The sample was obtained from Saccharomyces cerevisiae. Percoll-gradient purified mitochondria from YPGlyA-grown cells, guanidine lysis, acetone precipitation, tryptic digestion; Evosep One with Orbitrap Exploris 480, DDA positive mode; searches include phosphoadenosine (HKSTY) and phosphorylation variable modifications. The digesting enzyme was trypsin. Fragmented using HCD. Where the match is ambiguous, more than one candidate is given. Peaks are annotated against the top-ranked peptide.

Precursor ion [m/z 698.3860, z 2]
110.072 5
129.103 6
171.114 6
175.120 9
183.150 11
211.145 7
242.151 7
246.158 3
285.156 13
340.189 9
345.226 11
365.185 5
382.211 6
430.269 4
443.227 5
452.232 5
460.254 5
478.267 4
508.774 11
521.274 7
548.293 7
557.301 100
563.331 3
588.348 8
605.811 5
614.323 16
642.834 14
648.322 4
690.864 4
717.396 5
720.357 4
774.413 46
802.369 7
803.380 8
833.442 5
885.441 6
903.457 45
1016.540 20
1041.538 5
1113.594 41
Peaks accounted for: [(110.072, "immonium H"), (129.103, "y(1)-H2O"), (242.151, "b(2)"), (521.274, "y(11)++"), (563.331, "b(5)"), (720.357, "y(8)"), (833.442, "y(9)"), (1041.538, "y(11)")]
Leading candidate: LQIHAIAAETGSGK
Confidence: probable, 90%
Modifications: none
Chemical formula: C60H102N18O20
Calculated monoisotopic mass: 1394.7518 Da
Matched intensity: 8%
Taxon: Saccharomyces cerevisiae
Order not fixed by the main ion series: L1-Q2, H4-A5, A7-K14